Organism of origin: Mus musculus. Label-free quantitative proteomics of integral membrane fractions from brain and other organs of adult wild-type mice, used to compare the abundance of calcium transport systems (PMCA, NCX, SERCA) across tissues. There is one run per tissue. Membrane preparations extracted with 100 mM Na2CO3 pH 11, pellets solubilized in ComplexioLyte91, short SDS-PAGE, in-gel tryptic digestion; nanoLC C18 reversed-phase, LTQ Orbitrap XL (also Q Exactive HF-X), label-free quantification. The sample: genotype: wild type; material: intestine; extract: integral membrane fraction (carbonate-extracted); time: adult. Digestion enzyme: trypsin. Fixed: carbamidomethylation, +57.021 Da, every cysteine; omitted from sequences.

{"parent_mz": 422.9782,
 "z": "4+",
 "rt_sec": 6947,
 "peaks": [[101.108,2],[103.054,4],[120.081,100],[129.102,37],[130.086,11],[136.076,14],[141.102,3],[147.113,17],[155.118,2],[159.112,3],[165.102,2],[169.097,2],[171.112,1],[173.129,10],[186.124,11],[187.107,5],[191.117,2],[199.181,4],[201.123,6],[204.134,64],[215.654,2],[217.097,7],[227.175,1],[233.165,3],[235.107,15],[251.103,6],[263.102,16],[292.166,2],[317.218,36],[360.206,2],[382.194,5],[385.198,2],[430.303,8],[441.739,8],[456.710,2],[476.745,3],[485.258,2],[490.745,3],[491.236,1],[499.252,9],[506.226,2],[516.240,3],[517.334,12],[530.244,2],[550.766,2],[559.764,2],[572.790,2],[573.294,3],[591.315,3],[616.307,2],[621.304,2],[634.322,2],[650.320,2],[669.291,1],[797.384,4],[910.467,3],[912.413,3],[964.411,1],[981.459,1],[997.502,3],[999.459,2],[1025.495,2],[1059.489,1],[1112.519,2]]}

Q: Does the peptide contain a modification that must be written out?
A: Negative.

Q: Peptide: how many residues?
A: Length: 14 residues.

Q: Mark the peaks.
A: y1 +K (147.113), y2 +G (204.134), y3 +I (317.218), y3(2+) (159.112), y4 +L (430.303), y4(2+) (215.654), y5 +S (517.334), b2 +FD (263.102), b5 +YKD (669.291), b6 +K (797.384), b7 +D (912.413), b7(2+) (456.710), b8 +F (1059.489), b8(2+) (530.244), y1-H2O (129.102), y1-NH3 (130.086), y2-H2O (186.124), y2-NH3 (187.107), a2 (235.107), int IG (171.112), int LS-CO (173.129), int LI-CO (199.181), int LS (201.123), int LI (227.175), int YK (292.166), int DKDF (506.226), Imm-K (101.108), Imm-F (120.081), Imm-Y (136.076)

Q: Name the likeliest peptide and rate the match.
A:
  FDYKDKDFLSLIGK: 99%

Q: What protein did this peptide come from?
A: Cytochrome P450 2C40 (Cyp2c40, P56657), residues 187 to 200; number of other genes with the same peptide: 3.